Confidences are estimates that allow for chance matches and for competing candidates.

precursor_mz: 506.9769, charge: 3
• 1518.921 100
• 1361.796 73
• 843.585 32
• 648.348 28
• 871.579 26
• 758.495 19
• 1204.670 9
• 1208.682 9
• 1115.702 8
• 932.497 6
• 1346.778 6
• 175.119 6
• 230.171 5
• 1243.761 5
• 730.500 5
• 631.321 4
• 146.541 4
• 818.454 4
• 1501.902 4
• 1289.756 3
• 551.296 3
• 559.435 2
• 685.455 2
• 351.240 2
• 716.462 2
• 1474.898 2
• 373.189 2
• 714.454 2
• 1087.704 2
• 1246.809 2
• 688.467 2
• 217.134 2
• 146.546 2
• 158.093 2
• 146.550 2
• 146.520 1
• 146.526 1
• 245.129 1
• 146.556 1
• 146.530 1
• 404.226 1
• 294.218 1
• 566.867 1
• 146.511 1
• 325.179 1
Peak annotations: 175.12 -> y1, 404.23 -> y3, 551.30 -> y4, 648.35 -> y5, 818.45 -> y7, 932.50 -> y8, 294.22 -> b1^2+, 351.24 -> b2^2+, 758.50 -> b3, 871.58 -> b4, 1115.70 -> b6, 1243.76 -> b7, 158.09 -> y1-NH3, 631.32 -> y5-NH3, 559.44 -> a1, 730.50 -> a3, 843.59 -> a4, 1087.70 -> a6, 1518.92 -> p, 373.19 -> internal PFQ, 230.17 -> tag ion
Peptide call: (tmt)-K(tmt)NGIPFQTR, probability 99%
Error: +0.3 ppm | Backbone bonds with an ion: 8 of 8 | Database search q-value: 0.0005 | Precursor neutral mass: 1517.909 Da

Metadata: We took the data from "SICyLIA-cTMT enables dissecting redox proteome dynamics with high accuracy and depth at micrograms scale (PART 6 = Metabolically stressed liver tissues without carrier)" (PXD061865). Sample: Mus musculus. The sample: strain: C57BL/6J background; material: liver; tmt channels: wild type and ob/ob mouse livers. For digestion, trypsin was used. Note that the instrument was Orbitrap Fusion Lumos. The software merged each recognised isotope cluster into one peak at charge 1.